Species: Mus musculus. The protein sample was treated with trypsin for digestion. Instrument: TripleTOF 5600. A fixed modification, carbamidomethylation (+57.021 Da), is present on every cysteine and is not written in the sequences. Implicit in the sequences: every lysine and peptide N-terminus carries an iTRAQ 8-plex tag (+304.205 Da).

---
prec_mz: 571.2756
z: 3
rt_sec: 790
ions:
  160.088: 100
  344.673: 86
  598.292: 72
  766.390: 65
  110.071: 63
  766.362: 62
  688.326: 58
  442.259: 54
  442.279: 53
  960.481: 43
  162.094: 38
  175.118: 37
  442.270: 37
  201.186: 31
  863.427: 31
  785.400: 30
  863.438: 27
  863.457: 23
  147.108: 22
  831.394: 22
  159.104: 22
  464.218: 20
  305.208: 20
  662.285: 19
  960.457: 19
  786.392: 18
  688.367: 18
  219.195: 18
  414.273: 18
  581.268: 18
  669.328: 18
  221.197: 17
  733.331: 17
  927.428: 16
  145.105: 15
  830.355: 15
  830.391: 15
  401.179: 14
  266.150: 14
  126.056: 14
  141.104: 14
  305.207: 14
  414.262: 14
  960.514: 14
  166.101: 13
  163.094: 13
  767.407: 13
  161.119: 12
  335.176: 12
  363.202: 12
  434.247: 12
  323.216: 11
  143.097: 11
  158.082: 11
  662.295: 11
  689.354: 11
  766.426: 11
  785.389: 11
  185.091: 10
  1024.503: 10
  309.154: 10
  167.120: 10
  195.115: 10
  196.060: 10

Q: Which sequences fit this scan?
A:
1) HMDPPPAPM(ox)QDR (very high)

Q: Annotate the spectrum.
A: b3++ 344.673; y5-CH4SO 598.292; imm H 110.071; b3 688.326; y9-CH4SO 960.481; y1 175.118; b1 442.270; y8-CH4SO 863.438; y8++ 464.218; a1 414.273; y6-CH4SO 669.328; y6 733.331; y8 927.428; y7 830.391; y3-NH3 401.179; internal PPA 266.150; internal PPPA 363.202; y5 662.295; b4 785.389; y9 1024.503

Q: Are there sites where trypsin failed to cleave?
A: None.

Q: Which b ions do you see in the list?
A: b1, b3 and b4.

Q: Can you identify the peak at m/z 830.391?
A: Ion y7 is the peak at m/z 830.391: the last 7 residues (PAPMQDR), charge 1+.

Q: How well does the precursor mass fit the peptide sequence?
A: The calculated m/z comes out at 571.2781, for an error of -4.4 ppm.